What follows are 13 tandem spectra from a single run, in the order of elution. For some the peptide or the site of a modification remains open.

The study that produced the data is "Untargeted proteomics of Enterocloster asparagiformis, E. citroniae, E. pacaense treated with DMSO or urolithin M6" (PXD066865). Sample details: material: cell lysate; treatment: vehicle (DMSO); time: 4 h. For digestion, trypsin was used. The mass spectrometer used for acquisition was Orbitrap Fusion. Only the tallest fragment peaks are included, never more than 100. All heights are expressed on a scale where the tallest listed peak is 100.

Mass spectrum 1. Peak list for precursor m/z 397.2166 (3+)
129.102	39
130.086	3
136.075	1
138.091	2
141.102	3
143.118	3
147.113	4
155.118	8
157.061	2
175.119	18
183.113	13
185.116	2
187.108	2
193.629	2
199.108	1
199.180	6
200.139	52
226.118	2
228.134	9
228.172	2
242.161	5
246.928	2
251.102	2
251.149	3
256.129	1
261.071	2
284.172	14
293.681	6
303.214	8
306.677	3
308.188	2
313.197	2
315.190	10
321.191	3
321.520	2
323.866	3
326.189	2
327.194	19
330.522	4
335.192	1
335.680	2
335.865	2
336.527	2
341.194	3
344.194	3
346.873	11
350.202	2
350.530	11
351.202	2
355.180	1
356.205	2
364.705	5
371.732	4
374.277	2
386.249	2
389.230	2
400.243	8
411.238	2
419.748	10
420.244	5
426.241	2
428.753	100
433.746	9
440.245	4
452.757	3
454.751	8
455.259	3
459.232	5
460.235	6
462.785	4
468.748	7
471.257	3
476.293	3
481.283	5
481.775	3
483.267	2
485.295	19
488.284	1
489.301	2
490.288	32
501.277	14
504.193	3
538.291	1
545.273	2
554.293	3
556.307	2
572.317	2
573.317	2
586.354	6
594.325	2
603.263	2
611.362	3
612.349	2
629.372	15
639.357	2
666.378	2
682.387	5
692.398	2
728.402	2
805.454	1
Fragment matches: none
Possible identities: no reliable match

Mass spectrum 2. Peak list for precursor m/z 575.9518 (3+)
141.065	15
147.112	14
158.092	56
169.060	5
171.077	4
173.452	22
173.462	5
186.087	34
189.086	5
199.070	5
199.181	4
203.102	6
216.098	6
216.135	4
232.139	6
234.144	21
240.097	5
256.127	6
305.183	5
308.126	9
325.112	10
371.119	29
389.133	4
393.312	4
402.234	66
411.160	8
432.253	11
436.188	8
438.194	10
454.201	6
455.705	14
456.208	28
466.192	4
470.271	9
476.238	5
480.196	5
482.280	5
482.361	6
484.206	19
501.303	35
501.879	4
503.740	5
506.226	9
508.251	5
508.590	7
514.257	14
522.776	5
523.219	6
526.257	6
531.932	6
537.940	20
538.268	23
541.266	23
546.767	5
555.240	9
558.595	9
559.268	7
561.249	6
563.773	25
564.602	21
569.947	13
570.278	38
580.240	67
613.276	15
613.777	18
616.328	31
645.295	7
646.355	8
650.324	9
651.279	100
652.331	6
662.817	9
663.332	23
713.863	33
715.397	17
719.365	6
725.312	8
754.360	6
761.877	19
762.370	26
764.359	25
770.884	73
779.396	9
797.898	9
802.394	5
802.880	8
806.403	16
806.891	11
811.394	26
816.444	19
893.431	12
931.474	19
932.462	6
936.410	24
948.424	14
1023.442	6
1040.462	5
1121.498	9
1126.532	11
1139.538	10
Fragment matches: none
Possible identities: unassigned

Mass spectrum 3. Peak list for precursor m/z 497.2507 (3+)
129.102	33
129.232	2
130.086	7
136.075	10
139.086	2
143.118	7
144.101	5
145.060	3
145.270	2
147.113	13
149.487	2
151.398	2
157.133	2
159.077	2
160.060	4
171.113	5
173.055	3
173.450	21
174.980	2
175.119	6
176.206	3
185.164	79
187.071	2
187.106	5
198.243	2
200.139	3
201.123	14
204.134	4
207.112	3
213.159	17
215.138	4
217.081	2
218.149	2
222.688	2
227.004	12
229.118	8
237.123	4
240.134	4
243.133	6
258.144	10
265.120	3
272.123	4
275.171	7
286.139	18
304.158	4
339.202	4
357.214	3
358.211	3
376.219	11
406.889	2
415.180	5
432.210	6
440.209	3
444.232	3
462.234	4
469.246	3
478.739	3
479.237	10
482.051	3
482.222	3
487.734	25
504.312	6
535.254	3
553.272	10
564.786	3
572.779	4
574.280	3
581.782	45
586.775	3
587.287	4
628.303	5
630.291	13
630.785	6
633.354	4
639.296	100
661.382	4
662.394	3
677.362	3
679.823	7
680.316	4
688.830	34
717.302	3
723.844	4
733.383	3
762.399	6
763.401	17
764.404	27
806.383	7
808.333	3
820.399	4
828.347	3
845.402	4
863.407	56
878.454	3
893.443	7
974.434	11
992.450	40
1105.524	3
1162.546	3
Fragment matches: none
Possible identities: unknown

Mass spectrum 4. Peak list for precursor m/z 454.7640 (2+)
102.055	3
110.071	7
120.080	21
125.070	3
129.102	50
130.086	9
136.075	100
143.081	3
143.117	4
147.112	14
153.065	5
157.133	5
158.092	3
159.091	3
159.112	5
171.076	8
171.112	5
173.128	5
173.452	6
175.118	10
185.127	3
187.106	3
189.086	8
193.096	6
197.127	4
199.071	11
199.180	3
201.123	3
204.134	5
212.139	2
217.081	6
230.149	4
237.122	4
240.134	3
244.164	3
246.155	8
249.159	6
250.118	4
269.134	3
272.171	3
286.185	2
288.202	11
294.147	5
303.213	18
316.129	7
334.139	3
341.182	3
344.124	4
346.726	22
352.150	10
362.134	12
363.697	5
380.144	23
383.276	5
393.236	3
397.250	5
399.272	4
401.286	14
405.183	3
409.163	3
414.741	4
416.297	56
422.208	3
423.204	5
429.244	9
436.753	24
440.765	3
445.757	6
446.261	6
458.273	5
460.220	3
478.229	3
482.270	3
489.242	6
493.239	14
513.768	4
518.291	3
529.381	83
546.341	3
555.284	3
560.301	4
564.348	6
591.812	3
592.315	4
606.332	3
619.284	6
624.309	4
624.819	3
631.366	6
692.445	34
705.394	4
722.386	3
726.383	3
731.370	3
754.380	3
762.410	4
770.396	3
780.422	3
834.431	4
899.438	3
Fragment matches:
* 129.102 = y1-H2O
* 130.086 = y1-NH3
* 136.075 = Y immonium
* 147.112 = y1
* 189.086 = a2
* 199.071 = b2-H2O
* 217.081 = b2
* 286.185 = y2-NH3
* 303.213 = y2
* 346.726 = y5^2+
* 352.150 = a3
* 362.134 = b3-H2O
* 380.144 = b3
* 383.276 = int LIR
* 397.250 = y6^2+
* 399.272 = y3-NH3
* 416.297 = y3
* 445.757 = precursor-H2O^2+
* 446.261 = precursor-H2O^2+ iso1
* 529.381 = y4
* 546.341 = int YLIR
* 692.445 = y5
* 762.410 = b6
Possible identities:
* [Formyl]-STYLIRK (prob. 0.80)
* S[Formyl]TYLIRK (prob. 0.10)

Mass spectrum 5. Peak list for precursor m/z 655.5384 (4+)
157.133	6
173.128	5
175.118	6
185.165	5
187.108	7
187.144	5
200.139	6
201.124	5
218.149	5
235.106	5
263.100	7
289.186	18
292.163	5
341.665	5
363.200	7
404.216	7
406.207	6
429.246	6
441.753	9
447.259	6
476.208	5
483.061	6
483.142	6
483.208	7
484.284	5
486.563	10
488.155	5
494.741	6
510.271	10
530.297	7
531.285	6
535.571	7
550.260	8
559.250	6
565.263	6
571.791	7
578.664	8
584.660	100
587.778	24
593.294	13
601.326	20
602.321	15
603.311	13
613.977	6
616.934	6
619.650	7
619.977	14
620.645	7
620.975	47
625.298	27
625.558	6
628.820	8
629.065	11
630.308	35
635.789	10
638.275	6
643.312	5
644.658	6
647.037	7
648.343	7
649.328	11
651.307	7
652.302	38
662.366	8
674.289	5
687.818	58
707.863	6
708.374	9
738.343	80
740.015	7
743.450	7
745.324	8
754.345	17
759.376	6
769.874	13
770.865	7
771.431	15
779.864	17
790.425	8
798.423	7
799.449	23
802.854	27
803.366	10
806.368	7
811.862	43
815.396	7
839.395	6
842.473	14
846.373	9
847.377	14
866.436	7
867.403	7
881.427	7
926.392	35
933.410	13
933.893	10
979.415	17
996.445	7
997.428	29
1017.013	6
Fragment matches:
* 200.139 = y2-H2O
* 201.124 = y2-NH3
* 218.149 = y2
* 235.106 = int YA
* 263.100 = int FD
* 289.186 = y3
* 292.163 = b2
* 363.200 = b3
* 404.216 = y4
* 494.741 = y9^2+
* 510.271 = b4
* 565.263 = y15^3+
* 587.778 = y10^2+
* 625.298 = b5
* 630.308 = y6
* 652.302 = y11^2+
* 687.818 = y12^2+
* 738.343 = y13^2+
* 745.324 = y7
* 754.345 = b6
* 779.864 = y14-CH4SO^2+
* 802.854 = y14-H2O^2+
* 811.862 = y14^2+
* 847.377 = y15^2+
* 926.392 = b8
* 933.410 = y17^2+
* 979.415 = b9-H2O
* 997.428 = b9
Possible identities:
* KYAFDEN[Deamidated]GAM[Oxidation]TAEWSRDPEDAAK (prob. 0.95)
Protein match: Argininosuccinate lyase (GPL26_29645, A0AA41FMU1) | Position in protein: 207-229

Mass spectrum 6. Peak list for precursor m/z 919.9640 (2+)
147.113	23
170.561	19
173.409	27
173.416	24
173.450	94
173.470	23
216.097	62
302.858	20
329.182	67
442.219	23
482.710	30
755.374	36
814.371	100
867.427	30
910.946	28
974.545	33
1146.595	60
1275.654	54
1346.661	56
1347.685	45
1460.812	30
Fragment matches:
* 147.113 = y1
* 216.097 = b2
* 329.182 = b3
* 755.374 = y14^2+
* 910.946 = precursor-NH3^2+
* 974.545 = y9
* 1146.595 = y11
* 1275.654 = y12
* 1346.661 = y13
Possible identities:
* TNLYAEGDSEGIKALEK selected as M+1 (prob. 0.90)
Protein match: Knotted carbamoyltransferase YgeW (ygeW, A0ABV1D6Q0) | Position in protein: 282-298

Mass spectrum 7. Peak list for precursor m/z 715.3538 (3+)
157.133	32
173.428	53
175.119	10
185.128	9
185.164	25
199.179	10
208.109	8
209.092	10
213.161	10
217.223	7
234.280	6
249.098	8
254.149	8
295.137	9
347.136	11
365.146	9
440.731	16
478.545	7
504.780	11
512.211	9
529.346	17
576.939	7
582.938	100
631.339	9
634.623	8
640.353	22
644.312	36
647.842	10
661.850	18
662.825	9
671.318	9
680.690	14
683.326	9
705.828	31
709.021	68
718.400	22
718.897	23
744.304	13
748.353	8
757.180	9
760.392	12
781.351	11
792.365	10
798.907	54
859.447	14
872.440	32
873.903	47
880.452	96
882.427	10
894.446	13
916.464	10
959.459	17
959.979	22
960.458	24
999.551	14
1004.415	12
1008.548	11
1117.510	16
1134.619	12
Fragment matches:
* 175.119 = y1
* 208.109 = b2-H2O
* 209.092 = b2-NH3
* 295.137 = b3-H2O
* 440.731 = y8^2+
* 504.780 = y9^2+
* 640.353 = y12^2+
* 709.021 = precursor-H2O^3+
* 718.400 = y14^2+
* 718.897 = y14^2+ iso1
* 798.907 = y15^2+
* 872.440 = y16^2+
* 880.452 = y8
* 1004.415 = b10-H2O
* 1008.548 = y9
Possible identities:
* QPSSFC[+58.0055]GVTGIKPTYGTVSR selected as M+1 (prob. 0.90)

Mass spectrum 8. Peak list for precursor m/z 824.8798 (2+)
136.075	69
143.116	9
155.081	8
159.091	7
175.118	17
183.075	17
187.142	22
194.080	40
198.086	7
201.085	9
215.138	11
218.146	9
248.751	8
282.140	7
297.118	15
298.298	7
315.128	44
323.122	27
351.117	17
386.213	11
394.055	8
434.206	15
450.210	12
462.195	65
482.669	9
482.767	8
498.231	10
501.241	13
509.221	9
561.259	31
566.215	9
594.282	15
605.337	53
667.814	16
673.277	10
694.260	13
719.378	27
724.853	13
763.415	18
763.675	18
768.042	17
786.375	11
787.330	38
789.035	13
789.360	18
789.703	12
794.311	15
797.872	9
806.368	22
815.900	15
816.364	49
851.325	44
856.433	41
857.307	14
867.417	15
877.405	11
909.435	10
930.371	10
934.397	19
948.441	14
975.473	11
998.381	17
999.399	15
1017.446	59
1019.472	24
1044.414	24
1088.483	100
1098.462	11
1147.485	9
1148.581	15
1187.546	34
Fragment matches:
* 136.075 = Y immonium
* 175.118 = y1
* 183.075 = b2-H2O
* 201.085 = b2
* 297.118 = b3-H2O
* 315.128 = b3
* 462.195 = b4
* 561.259 = b5
* 594.282 = y10^2+
* 605.337 = y5
* 667.814 = y11^2+
* 719.378 = y6
* 816.364 = precursor-NH3^2+
* 856.433 = y7
* 930.371 = b8
* 1017.446 = y8
* 1044.414 = b9
* 1088.483 = y9
* 1187.546 = y10
Possible identities:
* [+27.9949]-TANFVAC[+58.0055]HNPAYVR (prob. 0.35)

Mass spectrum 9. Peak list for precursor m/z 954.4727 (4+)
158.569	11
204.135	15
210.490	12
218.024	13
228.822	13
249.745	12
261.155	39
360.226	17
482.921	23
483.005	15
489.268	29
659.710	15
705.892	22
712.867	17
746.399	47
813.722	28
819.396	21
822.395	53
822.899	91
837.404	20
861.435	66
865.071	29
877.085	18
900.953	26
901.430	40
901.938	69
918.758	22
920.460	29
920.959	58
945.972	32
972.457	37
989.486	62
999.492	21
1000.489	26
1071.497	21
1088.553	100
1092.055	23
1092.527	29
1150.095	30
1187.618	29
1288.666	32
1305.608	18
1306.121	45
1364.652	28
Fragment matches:
* 204.135 = y2
* 261.155 = y3
* 360.226 = y4
* 489.268 = y5
* 712.867 = b14-NH3^2+
* 746.399 = y8
* 819.396 = b25^3+
* 822.395 = b16^2+
* 822.899 = b16^2+ iso1
* 861.435 = y9
* 920.460 = b18^2+
* 920.959 = b18^2+ iso1
* 972.457 = y10-NH3
* 989.486 = y10
* 999.492 = b20^2+
* 1088.553 = y11
* 1187.618 = y12
* 1288.666 = y13
* 1305.608 = b27-H2O^2+
* 1306.121 = b27-NH3^2+
Possible identities:
* K[Carboxymethyl]ALGTGVDKDGNINSDPVGTNADGTATVVQDGSIEVGGK (prob. 0.15)
* KALGTGVDK[Carboxymethyl]DGNINSDPVGTNADGTATVVQDGSIEVGGK (prob. 0.15)

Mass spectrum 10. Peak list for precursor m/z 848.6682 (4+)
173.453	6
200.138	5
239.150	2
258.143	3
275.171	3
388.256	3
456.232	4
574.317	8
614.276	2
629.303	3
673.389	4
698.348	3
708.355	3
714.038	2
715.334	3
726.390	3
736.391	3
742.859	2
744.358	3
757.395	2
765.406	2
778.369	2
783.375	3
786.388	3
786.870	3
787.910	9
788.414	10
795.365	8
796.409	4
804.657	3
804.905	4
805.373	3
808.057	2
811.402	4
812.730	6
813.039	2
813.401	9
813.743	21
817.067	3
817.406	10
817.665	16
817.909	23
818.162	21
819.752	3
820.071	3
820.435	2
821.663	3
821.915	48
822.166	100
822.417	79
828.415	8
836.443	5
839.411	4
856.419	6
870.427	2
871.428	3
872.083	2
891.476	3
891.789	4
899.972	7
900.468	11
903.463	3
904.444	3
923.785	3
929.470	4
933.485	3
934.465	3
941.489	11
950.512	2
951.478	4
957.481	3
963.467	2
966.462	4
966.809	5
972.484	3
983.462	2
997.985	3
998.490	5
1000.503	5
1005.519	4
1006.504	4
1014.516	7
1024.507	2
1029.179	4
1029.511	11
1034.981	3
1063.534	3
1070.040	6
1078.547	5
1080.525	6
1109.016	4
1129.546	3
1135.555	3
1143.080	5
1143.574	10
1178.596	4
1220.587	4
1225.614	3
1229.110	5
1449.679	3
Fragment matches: none
Possible identities: no reliable match

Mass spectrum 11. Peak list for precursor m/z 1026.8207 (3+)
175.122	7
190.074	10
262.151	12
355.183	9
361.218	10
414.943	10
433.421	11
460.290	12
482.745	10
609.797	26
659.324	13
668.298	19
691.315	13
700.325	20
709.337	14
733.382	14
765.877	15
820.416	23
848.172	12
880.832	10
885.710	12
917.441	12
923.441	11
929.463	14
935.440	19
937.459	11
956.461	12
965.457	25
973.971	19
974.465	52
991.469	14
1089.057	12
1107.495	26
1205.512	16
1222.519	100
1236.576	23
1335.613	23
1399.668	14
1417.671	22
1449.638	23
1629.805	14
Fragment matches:
* 175.122 = y1
* 262.151 = y2
* 361.218 = y3
* 460.290 = y4
* 668.298 = y13^2+
* 700.325 = b13-H2O^2+
* 709.337 = b13^2+
* 733.382 = y7
* 765.877 = b14^2+
* 820.416 = y8
* 917.441 = y9-H2O
* 935.440 = y9
* 937.459 = b9
* 1107.495 = y11
* 1205.512 = y12-NH3
* 1222.519 = y12
* 1236.576 = b12-H2O
* 1335.613 = y13
* 1399.668 = b13-H2O
* 1417.671 = b13
* 1449.638 = y14
* 1629.805 = b15
Possible identities:
* LLTHGTQDAESTYIVNLN[Deamidated]GDDSSADVVSR (prob. 0.99)
Protein match: SufD family Fe-S cluster assembly protein (WMQ36_14635, A0ABV1D885) | Position in protein: 189-217

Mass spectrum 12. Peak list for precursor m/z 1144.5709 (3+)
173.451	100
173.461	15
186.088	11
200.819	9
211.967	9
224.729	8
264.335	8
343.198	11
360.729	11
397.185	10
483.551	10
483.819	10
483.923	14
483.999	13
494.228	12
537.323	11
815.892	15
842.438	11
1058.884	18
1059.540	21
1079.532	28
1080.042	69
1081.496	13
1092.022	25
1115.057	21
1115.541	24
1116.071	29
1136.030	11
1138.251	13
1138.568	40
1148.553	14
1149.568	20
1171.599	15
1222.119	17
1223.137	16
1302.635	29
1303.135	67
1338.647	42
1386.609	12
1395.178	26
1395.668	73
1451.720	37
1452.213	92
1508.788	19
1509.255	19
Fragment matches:
* 186.088 = b2
* 397.185 = b4-H2O
* 1079.532 = y19^2+
* 1080.042 = y19^2+ iso1
* 1115.057 = y20^2+
* 1148.553 = y10
* 1171.599 = y21^2+
* 1222.119 = y22^2+
* 1302.635 = y23^2+
* 1303.135 = y23^2+ iso1
* 1395.178 = y25^2+
* 1395.668 = y25^2+ iso1
* 1451.720 = y26^2+
* 1452.213 = y26^2+ iso1
Possible identities:
* GQTQILNAC[+58.0055]TLAPLSEAQRIDGLDENETSKR selected as M+2 (prob. 0.65)
* GQTQILNAC[+58.0055]TLAPLSEAQRLDGLDENETSKR selected as M+2 (prob. 0.20)

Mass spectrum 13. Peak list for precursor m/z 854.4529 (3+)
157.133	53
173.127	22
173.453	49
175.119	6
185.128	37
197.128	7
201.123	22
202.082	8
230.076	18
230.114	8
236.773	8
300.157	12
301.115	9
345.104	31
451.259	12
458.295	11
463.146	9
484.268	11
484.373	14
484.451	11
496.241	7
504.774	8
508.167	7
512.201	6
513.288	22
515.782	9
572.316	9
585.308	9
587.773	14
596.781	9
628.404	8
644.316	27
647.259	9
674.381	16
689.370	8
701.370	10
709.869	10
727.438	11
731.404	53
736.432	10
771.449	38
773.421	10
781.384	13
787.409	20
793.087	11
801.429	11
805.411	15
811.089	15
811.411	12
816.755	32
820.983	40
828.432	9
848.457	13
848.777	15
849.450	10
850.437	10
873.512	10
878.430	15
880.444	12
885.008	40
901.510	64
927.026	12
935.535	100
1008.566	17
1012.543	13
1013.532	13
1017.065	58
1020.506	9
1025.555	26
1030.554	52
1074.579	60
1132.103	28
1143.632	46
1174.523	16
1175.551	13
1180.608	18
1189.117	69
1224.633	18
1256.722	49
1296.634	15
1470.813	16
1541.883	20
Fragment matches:
* 157.133 = a2
* 185.128 = b2
* 202.082 = int N[Deamidated]N-CO
* 230.076 = int N[Deamidated]N
* 230.114 = int TQ
* 300.157 = b3
* 301.115 = int AN[Deamidated]N
* 345.104 = int N[Deamidated]ND
* 451.259 = y9^2+
* 508.167 = int N[Deamidated]NDY
* 512.201 = b5-NH3
* 515.782 = y10^2+
* 572.316 = y11^2+
* 674.381 = y6
* 731.404 = y7
* 771.449 = y15^2+
* 816.755 = y23^3+
* 820.983 = y16^2+
* 848.457 = precursor-H2O^3+
* 848.777 = precursor-NH3^3+
* 885.008 = y17^2+
* 901.510 = y9
* 927.026 = y18-NH3^2+
* 935.535 = y18^2+
* 1012.543 = y10-H2O
* 1013.532 = y10-NH3
* 1017.065 = y19^2+
* 1030.554 = y10
* 1074.579 = y20^2+
* 1143.632 = y11
* 1180.608 = y22-NH3^2+
* 1189.117 = y22^2+
* 1224.633 = y23^2+
* 1256.722 = y12
* 1541.883 = y15
Possible identities:
* LAN[Deamidated]NDYTQVATIILEGLGGKENVK (prob. 0.65)
* LANN[Deamidated]DYTQVATIILEGLGGKENVK (prob. 0.30)
Protein match: PTS system, N-acetylglucosamine-specific IIBC component (nagE, C0D227) | Position in protein: 408-431